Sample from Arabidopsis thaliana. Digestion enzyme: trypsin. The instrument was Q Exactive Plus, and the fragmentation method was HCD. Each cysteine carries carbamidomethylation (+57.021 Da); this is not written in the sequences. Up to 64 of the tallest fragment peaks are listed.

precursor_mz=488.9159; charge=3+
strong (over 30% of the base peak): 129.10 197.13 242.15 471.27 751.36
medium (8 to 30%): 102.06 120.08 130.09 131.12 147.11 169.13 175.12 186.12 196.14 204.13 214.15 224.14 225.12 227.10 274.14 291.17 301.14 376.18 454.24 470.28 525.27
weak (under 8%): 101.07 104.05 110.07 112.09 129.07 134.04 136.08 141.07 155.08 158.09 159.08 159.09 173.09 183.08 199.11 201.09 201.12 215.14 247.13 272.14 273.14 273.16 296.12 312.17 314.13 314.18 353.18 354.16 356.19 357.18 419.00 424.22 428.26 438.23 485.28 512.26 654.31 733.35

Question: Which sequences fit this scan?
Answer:
1) QLEASGKPESFSGK [99%]

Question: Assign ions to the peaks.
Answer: 101.07 (a1), 102.06 (E immonium), 120.08 (F immonium), 129.10 (y1-H2O), 130.09 (y1-NH3), 147.11 (y1), 186.12 (y2-H2O), 204.13 (y2), 214.15 (a2), 224.14 (b2-H2O), 225.12 (b2-NH3), 242.15 (b2), 273.16 (y3-H2O), 274.14 (y3-NH3), 291.17 (y3), 296.12 (int. PES-H2O), 314.13 (int. PES), 353.18 (b3-H2O), 354.16 (b3-NH3), 376.18 (y7^2), 424.22 (b4-H2O), 438.23 (y4), 525.27 (y5), 654.31 (y6), 733.35 (y7-H2O), 751.36 (y7)

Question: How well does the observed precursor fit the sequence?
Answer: The mass error is +0.2 ppm, as the calculated m/z is 488.9158.

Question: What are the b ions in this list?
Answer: b2.

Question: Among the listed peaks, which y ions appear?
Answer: y1, y2, y3, y4, y5, y6 and y7.

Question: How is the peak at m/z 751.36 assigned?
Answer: The ion at m/z 751.36 is y7, corresponding to the last 7 residues (PESFSGK), charge 1+.